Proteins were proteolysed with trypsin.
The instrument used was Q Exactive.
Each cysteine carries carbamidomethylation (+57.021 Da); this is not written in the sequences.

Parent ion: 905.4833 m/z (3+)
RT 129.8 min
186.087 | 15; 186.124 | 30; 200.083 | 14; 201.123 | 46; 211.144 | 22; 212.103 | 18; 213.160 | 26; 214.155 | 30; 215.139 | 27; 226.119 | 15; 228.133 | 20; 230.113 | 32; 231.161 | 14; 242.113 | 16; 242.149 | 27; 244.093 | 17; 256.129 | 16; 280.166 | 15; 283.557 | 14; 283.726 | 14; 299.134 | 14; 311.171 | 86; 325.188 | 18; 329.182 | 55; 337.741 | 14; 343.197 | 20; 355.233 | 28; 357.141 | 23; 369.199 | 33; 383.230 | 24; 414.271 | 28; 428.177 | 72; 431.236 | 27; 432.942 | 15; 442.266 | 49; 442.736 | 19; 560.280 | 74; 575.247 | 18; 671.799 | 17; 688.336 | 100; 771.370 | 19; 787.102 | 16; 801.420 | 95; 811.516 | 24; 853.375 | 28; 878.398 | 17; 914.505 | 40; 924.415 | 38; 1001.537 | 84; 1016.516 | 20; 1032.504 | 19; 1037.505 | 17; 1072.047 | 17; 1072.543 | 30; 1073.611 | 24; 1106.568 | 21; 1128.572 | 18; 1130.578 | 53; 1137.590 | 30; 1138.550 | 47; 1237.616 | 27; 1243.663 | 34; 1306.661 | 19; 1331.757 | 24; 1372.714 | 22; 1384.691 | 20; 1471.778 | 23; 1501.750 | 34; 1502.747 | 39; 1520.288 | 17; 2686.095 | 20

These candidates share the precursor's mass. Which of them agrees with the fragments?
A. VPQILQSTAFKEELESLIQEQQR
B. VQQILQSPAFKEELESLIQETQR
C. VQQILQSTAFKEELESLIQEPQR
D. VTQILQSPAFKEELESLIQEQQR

D, namely VTQILQSPAFKEELESLIQEQQR.

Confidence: confident
Assignments:
- 431.236: y3
- 560.280: y4
- 688.336: y5
- 801.420: y6
- 914.505: y7
- 1001.537: y8
- 1130.578: y9
- 1243.663: y10
- 1372.714: y11
- 1501.750: y12
- 1016.516: y17++
- 201.123: b2
- 329.182: b3
- 442.266: b4
- 1471.778: b13
- 1128.572: y19-NH3++
- 311.171: b3-H2O
- 414.271: a4
- 212.103: internal TQ-H2O
- 214.155: internal QI-CO
- 230.113: internal TQ
- 242.149: internal QI
- 256.129: internal SPA
- 325.188: internal TQI-H2O
- 343.197: internal TQI
- 355.233: internal QIL
- 1502.747: y12 13C